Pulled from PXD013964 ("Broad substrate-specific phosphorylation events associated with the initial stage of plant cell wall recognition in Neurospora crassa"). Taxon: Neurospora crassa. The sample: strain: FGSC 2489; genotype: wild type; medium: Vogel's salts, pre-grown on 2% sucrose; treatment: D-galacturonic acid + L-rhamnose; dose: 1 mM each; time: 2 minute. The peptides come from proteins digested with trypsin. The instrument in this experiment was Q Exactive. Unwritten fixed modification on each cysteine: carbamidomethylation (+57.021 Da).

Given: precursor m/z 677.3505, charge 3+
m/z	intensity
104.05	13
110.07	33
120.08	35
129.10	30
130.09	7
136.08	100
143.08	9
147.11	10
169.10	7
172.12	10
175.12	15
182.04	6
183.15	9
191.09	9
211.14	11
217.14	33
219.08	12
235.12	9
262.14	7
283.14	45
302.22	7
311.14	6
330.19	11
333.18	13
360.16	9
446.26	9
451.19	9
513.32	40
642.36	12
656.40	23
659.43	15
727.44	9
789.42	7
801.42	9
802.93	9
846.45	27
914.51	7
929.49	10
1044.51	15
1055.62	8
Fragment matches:
136.08,imm. Y
283.14,a2
120.08,imm. F
110.07,imm. H
129.10,y1-H2O
656.40,y6
333.18,y3
642.36,y12++
211.14,internal PL
147.11,y1
727.44,y7
451.19,internal PSHE
446.26,y4
183.15,internal PL-CO
802.93,y15++
1055.62,y10
262.14,y2
130.09,y1-NH3
169.10,internal AP
311.14,b2
Candidate: YFDPSHEVAEKAPLLADK [0.90]
Calculated mass: 2029.0157 Da; Precursor error: +6.9 ppm; Bond coverage: 10 of 17; Precursor neutral mass: 2029.030 Da; Residues the ladder does not order: Y1-F2, P4-H6, E7-V8, A9-K11, P13-L14